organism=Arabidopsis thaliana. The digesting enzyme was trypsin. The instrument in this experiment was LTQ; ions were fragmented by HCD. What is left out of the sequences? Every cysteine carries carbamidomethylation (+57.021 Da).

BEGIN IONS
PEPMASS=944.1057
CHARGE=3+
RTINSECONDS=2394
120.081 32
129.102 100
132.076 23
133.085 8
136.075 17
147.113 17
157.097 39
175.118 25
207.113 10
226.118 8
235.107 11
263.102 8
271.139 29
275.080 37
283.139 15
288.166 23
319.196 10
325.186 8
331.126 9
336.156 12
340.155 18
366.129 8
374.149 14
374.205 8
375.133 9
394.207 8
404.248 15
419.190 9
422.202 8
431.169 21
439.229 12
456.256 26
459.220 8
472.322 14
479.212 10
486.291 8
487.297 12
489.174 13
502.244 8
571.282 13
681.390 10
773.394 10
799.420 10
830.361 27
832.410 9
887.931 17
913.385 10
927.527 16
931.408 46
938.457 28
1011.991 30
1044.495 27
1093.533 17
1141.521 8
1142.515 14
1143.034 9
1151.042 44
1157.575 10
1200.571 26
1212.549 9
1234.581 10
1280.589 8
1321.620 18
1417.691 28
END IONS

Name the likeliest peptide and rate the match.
{"GVNCVDYFTGGDKPYLITGSDDHTAK": "high"}

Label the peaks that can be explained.
147.113 (y1); 319.196 (y3); 456.256 (y4); 571.282 (y5); 830.361 (y8); 931.408 (y9); 1044.495 (y10); 1157.575 (y11); 1417.691 (y13); 773.394 (y14(2+)); 887.931 (y17(2+)); 938.457 (y18(2+)); 1011.991 (y19(2+)); 1093.533 (y20(2+)); 1151.042 (y21(2+)); 1200.571 (y22(2+)); 1280.589 (y23(2+)); 157.097 (b2); 271.139 (b3); 431.169 (b4); 439.229 (y4-17); 1142.515 (y21-17(2+)); 129.102 (a2); 275.080 (int(NC)); 331.126 (int(TGGD)); 374.149 (int(VNC)); 374.205 (int(PYL)); 375.133 (int(CVD)); 489.174 (int(NCVD)); 120.081 (imm(F)); 136.075 (imm(Y))

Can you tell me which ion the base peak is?
The identity of the m/z 129.102 peak is a2: the first 2 residues (GV), charge 1+, minus CO.

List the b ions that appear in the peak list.
b2, b3 and b4.

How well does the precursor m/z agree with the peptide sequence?
Calculation gives m/z 944.1045, hence an error of +1.3 ppm.

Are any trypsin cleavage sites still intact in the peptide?
No missed cleavages.